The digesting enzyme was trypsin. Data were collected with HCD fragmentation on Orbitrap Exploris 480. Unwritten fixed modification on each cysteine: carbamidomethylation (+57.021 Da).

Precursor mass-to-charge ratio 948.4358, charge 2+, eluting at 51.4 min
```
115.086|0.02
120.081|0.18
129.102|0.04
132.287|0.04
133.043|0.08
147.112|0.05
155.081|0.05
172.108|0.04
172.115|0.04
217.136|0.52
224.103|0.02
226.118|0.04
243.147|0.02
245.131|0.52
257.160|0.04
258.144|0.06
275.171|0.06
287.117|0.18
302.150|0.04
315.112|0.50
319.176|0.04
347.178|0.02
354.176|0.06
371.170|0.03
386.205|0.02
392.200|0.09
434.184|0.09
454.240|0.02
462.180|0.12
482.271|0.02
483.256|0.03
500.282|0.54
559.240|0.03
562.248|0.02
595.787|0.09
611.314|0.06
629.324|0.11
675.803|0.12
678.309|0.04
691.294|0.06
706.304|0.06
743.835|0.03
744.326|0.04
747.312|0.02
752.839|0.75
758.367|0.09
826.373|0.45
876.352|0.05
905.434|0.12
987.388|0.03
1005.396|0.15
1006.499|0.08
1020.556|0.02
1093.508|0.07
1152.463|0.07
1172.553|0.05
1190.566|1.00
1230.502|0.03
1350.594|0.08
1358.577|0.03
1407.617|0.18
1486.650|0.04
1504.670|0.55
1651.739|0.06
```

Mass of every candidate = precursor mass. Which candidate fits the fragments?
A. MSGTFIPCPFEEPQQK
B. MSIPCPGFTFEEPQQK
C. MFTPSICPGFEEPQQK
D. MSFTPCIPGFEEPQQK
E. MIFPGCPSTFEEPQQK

Selected: E, MIFPGCPSTFEEPQQK. Matched b and y ions per candidate: 6 for A, 7 for B, 6 for C, 6 for D and 19 for E.

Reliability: near certain
Annotated peaks:
120.081  imm F
129.102  y1-18
133.043  imm C(cam)
147.112  y1
155.081  internal-PG
217.136  a2
226.118  internal-PQ
245.131  b2
257.160  y2-18
258.144  y2-17
275.171  y2
302.150  internal-FPG
315.112  internal-PGC
354.176  internal-PQQ
386.205  y3-17
392.200  b3
462.180  internal-FPGC
482.271  y4-18
483.256  y4-17
500.282  y4
562.248  internal-PSTFE
595.787  y10^2
611.314  y5-18
629.324  y5
675.803  y11^2
678.309  a6
691.294  internal-PSTFEE
706.304  b6
743.835  y13-18^2
744.326  y13-17^2
752.839  y13^2
758.367  y6
826.373  y14^2
905.434  y7
1093.508  y9
1172.553  y10-18
1190.566  y10
1350.594  y11
1407.617  y12
1486.650  y13-18
1504.670  y13
1651.739  y14